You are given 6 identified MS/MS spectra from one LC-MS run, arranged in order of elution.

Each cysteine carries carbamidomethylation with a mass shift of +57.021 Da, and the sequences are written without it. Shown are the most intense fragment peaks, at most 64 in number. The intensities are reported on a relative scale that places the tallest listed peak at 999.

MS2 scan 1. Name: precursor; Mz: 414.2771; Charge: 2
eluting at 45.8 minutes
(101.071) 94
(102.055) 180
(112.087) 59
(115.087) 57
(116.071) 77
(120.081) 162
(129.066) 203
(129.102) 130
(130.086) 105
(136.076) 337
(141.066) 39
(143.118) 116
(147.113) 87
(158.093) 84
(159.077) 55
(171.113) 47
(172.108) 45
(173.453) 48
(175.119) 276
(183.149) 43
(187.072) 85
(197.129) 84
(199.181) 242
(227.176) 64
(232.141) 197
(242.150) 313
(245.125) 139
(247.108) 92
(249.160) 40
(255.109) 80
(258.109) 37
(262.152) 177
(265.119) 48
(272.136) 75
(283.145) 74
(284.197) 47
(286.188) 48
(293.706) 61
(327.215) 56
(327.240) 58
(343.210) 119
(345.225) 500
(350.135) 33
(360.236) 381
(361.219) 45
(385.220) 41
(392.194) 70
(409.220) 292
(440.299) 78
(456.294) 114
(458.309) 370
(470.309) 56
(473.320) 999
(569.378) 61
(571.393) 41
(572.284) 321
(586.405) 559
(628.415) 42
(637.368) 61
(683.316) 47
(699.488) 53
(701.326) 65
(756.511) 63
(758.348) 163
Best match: AGLIIGRK
Match confidence: secure, 99%
Formula: C37H70N12O9 | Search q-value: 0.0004
Assignments:
101.071	a2+
112.087	R-NH3 immonium
129.066	b2+
129.102	y1-H2O+
130.086	y1-NH3+
147.113	y1+
242.150	b3+
284.197	int GLI
286.188	y2-NH3+
293.706	y5++
327.215	int IGR
343.210	y3-NH3+
360.236	y3+
440.299	int IIGR
456.294	y4-NH3+
473.320	y4+
569.378	y5-NH3+
586.405	y5+
699.488	y6+
756.511	y7+
Probably co-isolated: AGEYFSR (2+, m/z 415.20): y1+ 175.119, b3+ 258.109, y2+ 262.152, y3+ 409.220, y4+ 572.284, y5+ 701.326, y6+ 758.348

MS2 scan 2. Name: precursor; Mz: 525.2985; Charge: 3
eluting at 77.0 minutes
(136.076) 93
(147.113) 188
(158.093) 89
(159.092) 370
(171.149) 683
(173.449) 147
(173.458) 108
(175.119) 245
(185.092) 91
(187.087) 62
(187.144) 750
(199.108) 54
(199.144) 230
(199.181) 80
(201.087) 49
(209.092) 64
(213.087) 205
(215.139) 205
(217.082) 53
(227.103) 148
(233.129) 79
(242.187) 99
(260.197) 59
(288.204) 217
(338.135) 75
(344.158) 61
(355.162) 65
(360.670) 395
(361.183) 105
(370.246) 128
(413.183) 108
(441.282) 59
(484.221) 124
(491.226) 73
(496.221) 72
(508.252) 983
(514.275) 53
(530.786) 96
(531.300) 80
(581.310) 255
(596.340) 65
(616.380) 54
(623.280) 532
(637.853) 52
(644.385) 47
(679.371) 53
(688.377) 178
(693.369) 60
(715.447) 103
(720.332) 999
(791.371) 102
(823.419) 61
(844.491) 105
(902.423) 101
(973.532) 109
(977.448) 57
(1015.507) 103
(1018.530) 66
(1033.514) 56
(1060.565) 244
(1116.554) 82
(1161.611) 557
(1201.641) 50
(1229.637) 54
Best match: VVTITSEEVREAIK
Match confidence: secure, 99%
Formula: C68H120N18O24 | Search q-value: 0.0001
Assignments:
147.113	y1+
171.149	a2+
199.144	b2+
260.197	y2+
530.786	y9++
581.310	y10++
616.380	y5+
637.853	y11++
679.371	y12-H2O++
688.377	y12++
715.447	y6+
844.491	y7+
973.532	y8+
1060.565	y9+
1161.611	y10+
Probably co-isolated: LKQPEWAPDFGER (3+, m/z 524.93): y1+ 175.119, b2+ 242.187, y3+ 361.183, b3+ 370.246, y4+ 508.252, b5+ 596.340, y5+ 623.280, y6+ 720.332, y7+ 791.371, y8+ 977.448

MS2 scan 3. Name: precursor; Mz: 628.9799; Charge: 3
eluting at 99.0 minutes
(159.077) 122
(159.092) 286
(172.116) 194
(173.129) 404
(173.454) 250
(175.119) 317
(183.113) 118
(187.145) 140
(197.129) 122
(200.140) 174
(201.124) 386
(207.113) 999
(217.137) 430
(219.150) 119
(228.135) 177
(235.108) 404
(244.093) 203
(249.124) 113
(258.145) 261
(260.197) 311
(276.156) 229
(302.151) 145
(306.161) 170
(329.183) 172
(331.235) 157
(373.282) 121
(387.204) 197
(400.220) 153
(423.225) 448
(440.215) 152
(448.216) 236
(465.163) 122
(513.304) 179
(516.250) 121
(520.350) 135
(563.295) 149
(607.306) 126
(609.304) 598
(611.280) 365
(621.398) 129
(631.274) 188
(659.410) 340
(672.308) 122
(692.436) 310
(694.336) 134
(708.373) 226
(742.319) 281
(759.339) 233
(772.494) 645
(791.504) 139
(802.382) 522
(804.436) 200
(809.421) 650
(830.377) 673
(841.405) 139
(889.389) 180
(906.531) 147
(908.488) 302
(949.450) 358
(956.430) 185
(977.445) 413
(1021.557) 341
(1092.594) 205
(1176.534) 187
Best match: GTSNRENAFVTVWFEK
Match confidence: secure, 99%
Formula: C85H125N23O26 | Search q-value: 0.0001
Assignments:
159.077	b2+
159.092	W immonium
258.145	y2-H2O+
276.156	y2+
387.204	int TVW
423.225	y3+
516.250	b5+
609.304	y4+
708.373	y5+
742.319	b7-NH3+
759.339	b7+
802.382	a8+
809.421	y6+
830.377	b8+
908.488	y7+
949.450	a9+
977.445	b9+

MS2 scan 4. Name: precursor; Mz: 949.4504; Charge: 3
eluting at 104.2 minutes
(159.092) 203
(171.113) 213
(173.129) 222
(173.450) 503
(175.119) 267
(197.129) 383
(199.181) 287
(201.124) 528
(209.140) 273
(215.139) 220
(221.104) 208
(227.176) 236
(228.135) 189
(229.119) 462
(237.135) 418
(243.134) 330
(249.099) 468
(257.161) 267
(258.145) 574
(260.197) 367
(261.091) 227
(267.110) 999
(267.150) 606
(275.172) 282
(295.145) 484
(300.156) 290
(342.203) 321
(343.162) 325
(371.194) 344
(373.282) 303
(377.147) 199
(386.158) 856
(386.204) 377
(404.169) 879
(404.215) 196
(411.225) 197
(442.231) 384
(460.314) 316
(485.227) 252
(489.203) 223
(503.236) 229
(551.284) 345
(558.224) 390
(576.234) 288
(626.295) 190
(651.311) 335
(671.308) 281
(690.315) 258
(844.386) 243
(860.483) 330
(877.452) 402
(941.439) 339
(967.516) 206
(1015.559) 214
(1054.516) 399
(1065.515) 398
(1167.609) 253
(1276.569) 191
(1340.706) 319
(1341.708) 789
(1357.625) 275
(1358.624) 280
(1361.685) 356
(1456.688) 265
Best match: EHHVEVADHMNSVGHIINEFFEQK
Match confidence: probable, 90%
Formula: C125H184N36O39S | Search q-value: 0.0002
Assignments:
249.099	b2-H2O+
257.161	y2-H2O+
258.145	y2-NH3+
267.110	b2+
275.172	y2+
300.156	int EVA
386.158	b3-H2O+
386.204	y3-H2O+
404.169	b3+
404.215	y3+
485.227	b4-H2O+
503.236	b4+
551.284	y4+
941.439	y7+
1054.516	y8+
1167.609	y9+
1361.685	y11+

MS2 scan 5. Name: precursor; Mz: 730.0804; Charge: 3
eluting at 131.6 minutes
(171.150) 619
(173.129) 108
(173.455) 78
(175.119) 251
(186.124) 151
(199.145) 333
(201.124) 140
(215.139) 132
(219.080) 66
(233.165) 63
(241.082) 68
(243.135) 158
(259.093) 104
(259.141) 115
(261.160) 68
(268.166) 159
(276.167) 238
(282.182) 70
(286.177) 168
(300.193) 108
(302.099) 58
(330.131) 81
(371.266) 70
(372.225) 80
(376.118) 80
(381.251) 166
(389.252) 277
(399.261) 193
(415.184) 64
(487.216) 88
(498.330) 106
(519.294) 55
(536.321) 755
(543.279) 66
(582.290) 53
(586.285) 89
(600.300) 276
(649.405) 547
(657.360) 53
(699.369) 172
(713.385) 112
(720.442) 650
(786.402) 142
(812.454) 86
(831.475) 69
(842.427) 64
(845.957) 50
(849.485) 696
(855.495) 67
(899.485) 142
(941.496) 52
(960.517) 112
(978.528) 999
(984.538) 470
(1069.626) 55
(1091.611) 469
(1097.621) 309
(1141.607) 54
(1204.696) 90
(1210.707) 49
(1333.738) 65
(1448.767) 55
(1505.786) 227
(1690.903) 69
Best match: VVSLVGKGDEIIEEALFLTR
Match confidence: secure, 99%
Formula: C99H166N24O31 | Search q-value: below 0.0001
Assignments:
171.150	a2+
173.129	int SL-CO
175.119	y1+
186.124	y3-H2O++
199.145	b2+
201.124	int SL
215.139	int LT
233.165	int LF-CO
241.082	int EE-H2O
243.135	int EI
259.093	int EE
259.141	y2-NH3+
261.160	int LF
268.166	b3-H2O+
276.167	y2+
282.182	int VSL-H2O
286.177	b3+
300.193	int VSL
302.099	int GDE
330.131	int EEA
371.266	a4+
372.225	y3-NH3+
381.251	b4-H2O+
389.252	y3+
399.261	b4+
415.184	int GDEI
498.330	b5+
519.294	y4-NH3+
536.321	y4+
649.405	y5+
720.442	y6+
831.475	y7-H2O+
845.957	y15++
849.485	y7+
855.495	b9+
960.517	y8-H2O+
978.528	y8+
984.538	b10+
1069.626	a11+
1091.611	y9+
1097.621	b11+
1204.696	y10+
1210.707	b12+
1333.738	y11+
1448.767	y12+
1505.786	y13+
1690.903	y15+

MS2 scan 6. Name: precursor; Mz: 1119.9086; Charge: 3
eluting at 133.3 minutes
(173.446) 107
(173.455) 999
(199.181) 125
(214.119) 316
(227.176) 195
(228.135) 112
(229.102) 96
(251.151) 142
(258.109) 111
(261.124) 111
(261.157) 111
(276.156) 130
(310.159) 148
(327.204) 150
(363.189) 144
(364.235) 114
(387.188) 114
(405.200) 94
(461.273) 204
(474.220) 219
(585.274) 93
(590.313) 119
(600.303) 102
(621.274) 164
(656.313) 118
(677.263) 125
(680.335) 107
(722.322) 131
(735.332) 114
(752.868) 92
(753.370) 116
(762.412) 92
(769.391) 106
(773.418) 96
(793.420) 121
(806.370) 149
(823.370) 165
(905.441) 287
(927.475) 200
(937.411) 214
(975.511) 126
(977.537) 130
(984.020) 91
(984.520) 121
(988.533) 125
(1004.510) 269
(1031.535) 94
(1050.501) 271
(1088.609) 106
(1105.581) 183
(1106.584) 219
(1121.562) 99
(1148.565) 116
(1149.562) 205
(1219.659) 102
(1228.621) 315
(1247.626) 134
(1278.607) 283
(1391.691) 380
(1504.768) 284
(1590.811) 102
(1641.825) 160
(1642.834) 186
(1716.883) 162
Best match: KTEDGGFAVVSGVQEVIHLIEVLNTTSEEEK
Match confidence: secure, 99%
Formula: C146H237N37O53 | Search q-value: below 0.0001
Assignments:
199.181	int LI-CO
227.176	int LI
228.135	int VQ
229.102	b4-NH3++
251.151	int IH
258.109	int QE
276.156	y2+
327.204	int VLN
364.235	int IHL
387.188	y3-H2O+
405.200	y3+
474.220	b4+
621.274	y5+
722.322	y6+
735.332	b7+
752.868	b15++
753.370	b15++ iso1
806.370	b8+
823.370	y7+
905.441	b9+
927.475	b18++
937.411	y8+
975.511	b19-NH3++
984.020	b19++
984.520	b19++ iso1
1004.510	b10+
1050.501	y9+
1105.581	y19++
1148.565	b12+
1149.562	y10+
1247.626	b13+
1278.607	y11+
1391.691	y12+
1504.768	y13+
1641.825	y14+
1642.834	y14+ iso1
1716.883	b17+

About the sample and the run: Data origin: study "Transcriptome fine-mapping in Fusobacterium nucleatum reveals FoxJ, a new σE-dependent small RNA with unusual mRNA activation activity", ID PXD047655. Species sampled: Fusobacterium nucleatum subsp. nucleatum ATCC 23726. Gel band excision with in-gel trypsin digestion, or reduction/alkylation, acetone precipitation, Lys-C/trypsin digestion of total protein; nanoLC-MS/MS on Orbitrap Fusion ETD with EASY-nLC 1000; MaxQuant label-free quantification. Recorded for this sample: strain: ATCC 23726; material: cells; genome: NZ_CP028109.1. Protease: trypsin. Peptides were fragmented with HCD and the spectra were recorded on Orbitrap Fusion.